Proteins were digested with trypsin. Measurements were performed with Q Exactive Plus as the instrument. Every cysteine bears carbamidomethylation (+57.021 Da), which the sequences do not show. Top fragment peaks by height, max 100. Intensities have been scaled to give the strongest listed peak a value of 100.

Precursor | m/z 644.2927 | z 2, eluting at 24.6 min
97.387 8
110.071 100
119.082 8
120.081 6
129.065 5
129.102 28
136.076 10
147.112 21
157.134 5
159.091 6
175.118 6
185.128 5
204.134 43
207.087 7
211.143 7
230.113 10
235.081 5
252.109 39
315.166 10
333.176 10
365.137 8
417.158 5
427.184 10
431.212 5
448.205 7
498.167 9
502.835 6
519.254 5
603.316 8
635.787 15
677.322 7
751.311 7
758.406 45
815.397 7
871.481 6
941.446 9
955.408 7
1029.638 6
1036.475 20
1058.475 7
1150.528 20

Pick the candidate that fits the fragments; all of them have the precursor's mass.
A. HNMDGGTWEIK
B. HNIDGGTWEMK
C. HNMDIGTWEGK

Answer: C

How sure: 99%
Explained peaks: 110.07 = H immonium, 204.13 = y2, 252.11 = b2, 129.10 = y1-H2O, 147.11 = y1, 1036.48 = y9, 315.17 = y3-H2O, 333.18 = y3, 365.14 = b3-H2O, 955.41 = b8, 677.32 = y6, 751.31 = b7-H2O, 159.09 = W immonium, 519.25 = y4, 235.08 = b2-NH3